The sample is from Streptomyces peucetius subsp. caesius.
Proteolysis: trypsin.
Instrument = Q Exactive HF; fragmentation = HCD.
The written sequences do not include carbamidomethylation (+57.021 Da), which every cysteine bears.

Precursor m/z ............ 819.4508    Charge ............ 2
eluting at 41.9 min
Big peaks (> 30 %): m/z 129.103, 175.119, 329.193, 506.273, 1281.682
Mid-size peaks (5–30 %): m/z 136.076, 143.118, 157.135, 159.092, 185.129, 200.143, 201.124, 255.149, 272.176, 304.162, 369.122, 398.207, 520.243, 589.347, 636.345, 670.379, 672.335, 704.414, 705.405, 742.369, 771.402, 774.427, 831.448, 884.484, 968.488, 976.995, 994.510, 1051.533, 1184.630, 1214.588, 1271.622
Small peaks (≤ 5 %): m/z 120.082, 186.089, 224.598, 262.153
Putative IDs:
#1 DLKPSNVLVVEDGPR - near certain, 99%
Mods: none | Formula: C71H120N20O24 | Theoretical neutral mass: 1636.8784 Da | Precursor mass error: +5.3 ppm | Matched intensity: 35% | Backbone bonds with an ion: 8 of 14 | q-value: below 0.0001 | Protein match: PQQ-binding-like beta-propeller repeat protein (OGH68_15595, A0ABY6I9Y1) | Position in protein: 137-151 | Taxon: Streptomyces peucetius
Identified fragments: y1 (175.119), y2 (272.176), y3 (329.193), y6 (672.335), y7 (771.402), y8 (884.484), y11 (1184.630), y12 (1281.682), y2-NH3 (255.149), a2 (201.124), internal-PSNV (398.207)